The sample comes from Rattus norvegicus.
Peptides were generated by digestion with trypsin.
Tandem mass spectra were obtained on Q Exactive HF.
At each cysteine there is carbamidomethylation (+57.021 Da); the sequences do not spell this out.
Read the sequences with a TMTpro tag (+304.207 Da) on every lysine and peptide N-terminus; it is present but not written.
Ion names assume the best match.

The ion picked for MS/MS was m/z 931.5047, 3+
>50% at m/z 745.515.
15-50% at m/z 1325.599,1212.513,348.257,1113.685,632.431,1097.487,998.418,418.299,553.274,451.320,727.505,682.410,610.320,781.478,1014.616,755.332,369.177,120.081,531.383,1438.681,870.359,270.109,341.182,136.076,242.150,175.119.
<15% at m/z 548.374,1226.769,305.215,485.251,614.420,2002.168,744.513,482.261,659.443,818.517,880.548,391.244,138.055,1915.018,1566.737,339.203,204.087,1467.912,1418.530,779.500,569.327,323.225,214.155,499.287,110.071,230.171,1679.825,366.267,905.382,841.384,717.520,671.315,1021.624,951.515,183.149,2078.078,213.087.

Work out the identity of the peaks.
175.12 y1+, 553.27 y5+, 755.33 y7+, 870.36 y8+, 998.42 y9+, 1097.49 y10+, 1212.51 y11+, 1325.60 y12+, 1438.68 y13+, 1566.74 y14+, 1679.83 y15+, 418.30 b1+, 531.38 b2+, 632.43 b3+, 745.52 b4+, 1014.62 b7+, 1113.69 b8+, 1226.77 b9+, 1467.91 b11+, 614.42 b3-H2O+, 727.51 b4-H2O+, 717.52 a4+, 213.09 int PN(+0.98), 214.16 int LQ-CO, 242.15 int LQ, 270.11 int PN(+0.98)G, 369.18 int PN(+0.98)GV, 482.26 int PN(+0.98)GVL, 610.32 int PN(+0.98)GVLQ, 136.08 immonium Y, 305.22 cleaved tag

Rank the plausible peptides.
LITLPN(+0.98)GVLQILDVQDSDAGSYR, probability 0.95

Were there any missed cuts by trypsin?
Zero.

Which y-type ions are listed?
y1, y5, y7, y8, y9, y10, y11, y12, y13, y14 and y15.

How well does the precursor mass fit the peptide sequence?
Calculation gives m/z 931.5049, hence an error of -0.2 ppm.

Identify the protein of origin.
Immunoglobulin superfamily, DCC subclass, member 4 (Igdcc4, A0ABK0LS12), residues 281 to 303.